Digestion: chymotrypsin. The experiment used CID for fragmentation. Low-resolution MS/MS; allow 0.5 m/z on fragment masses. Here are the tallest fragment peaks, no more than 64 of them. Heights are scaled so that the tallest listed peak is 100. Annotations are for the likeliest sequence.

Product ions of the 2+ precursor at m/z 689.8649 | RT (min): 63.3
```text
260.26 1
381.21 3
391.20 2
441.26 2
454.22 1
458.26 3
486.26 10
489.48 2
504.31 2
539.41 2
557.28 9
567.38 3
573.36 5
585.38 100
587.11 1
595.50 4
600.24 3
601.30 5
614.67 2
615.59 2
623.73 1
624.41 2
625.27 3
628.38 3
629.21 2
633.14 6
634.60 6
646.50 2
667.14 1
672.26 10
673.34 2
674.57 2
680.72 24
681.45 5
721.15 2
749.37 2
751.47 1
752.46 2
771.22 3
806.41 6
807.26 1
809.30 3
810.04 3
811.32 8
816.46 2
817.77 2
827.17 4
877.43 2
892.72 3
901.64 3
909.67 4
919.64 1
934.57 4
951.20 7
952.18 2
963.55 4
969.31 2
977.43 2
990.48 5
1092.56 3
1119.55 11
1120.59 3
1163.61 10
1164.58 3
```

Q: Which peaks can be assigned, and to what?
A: 573.36: y(5), 963.55: y(8), 1092.56: y(9), 1163.61: y(10), 646.50: y(11)++, 806.41: b(7), 877.43: b(8), 990.48: b(9), 1119.55: b(10), 680.72: parent-H2O++, 807.26: b(7) isotope, 1120.59: b(10) isotope, 1164.58: y(10) isotope

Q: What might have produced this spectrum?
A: SKAEFQDALEKL (firm, 99%)

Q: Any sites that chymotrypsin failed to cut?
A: Number missed: 2, directly after F5 and L9.